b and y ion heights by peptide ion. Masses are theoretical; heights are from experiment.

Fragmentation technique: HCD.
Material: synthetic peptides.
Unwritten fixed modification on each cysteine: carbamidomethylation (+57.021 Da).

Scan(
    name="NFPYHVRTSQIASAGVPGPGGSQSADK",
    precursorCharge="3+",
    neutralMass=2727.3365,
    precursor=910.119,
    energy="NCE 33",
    msms=[
    (147.1128,2.7,"y1"),
    (262.1186,5.1,"b2"),
    (333.1768,1.8,"y3"),
    (359.1714,2.2,"b3"),
    (420.2089,2.6,"y4"),
    (423.7012,15.0,"y9(2+)"),
    (452.2120,3.5,"y10(2+)"),
    (500.7383,31.5,"y11(2+)"),
    (548.2675,1.9,"y5"),
    (615.8044,14.8,"b10(2+)"),
    (635.2995,2.3,"y6"),
    (672.3464,12.4,"b11(2+)"),
    (692.3210,3.0,"y7"),
    (707.8649,12.0,"b12(2+)"),
    (749.3424,7.0,"y8"),
    (751.3810,10.4,"b13(2+)"),
    (758.3621,2.3,"b6"),
    (786.8995,3.6,"b14(2+)"),
    (815.4102,27.3,"b15(2+)"),
    (846.3952,19.7,"y9"),
    (864.9445,3.2,"b16(2+)"),
    (903.4166,16.4,"y10"),
    (1000.4694,100.0,"y11"),
    (1035.5323,2.0,"y22(2+)"),
    (1099.5378,2.3,"y12"),
    (1156.5593,5.1,"y13"),
    (1185.5935,2.1,"y24(2+)"),
    (1227.5964,1.7,"y14"),
    (1230.6014,4.7,"b10"),
    (1234.1093,3.1,"b25(2+)"),
    (1234.1199,3.1,"y25(2+)"),
    (1314.6284,3.3,"y15"),
    (1414.7227,2.2,"b12"),
    (1629.8132,4.0,"b15"),
    (1728.8816,4.6,"b16")
]
)

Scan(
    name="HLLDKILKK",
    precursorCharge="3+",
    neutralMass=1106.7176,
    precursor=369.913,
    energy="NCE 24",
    msms=[
    (147.1128,19.9,"y1"),
    (251.1503,36.7,"b2"),
    (251.1916,19.8,"y4(2+)"),
    (275.2078,13.4,"y2"),
    (304.1818,3.5,"b5(2+)"),
    (315.2391,31.1,"y5(2+)"),
    (360.7238,22.4,"b6(2+)"),
    (364.2343,100.0,"b3"),
    (372.7525,1.6,"y6(2+)"),
    (388.2918,53.3,"y3"),
    (417.2658,4.3,"b7(2+)"),
    (429.2946,14.6,"y7(2+)"),
    (479.2613,56.3,"b4"),
    (481.3133,20.2,"b8(2+)"),
    (485.8366,21.6,"y8(2+)"),
    (501.3759,32.0,"y4"),
    (607.3562,34.5,"b5"),
    (629.4709,2.8,"y5"),
    (720.4403,5.4,"b6"),
    (744.4978,3.8,"y6"),
    (833.5244,7.0,"b7")
]
)

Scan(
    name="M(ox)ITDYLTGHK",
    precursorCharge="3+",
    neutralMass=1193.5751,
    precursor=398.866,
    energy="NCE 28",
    msms=[
    (147.1128,7.5,"y1"),
    (171.1002,0.7,"y3(2+)"),
    (221.6241,13.0,"y4(2+)"),
    (261.1267,13.2,"b2"),
    (278.1661,5.6,"y5(2+)"),
    (284.1717,14.1,"y2"),
    (341.1932,21.7,"y3"),
    (359.6978,7.7,"y6(2+)"),
    (362.1744,3.8,"b3"),
    (417.2112,3.5,"y7(2+)"),
    (442.2408,100.0,"y4"),
    (467.7351,19.2,"y8(2+)"),
    (477.2014,22.7,"b4"),
    (524.2771,1.8,"y9(2+)"),
    (555.3250,18.9,"y5"),
    (640.2647,9.8,"b5"),
    (718.3882,11.4,"y6"),
    (833.4152,6.2,"y7"),
    (934.4629,2.0,"y8")
]
)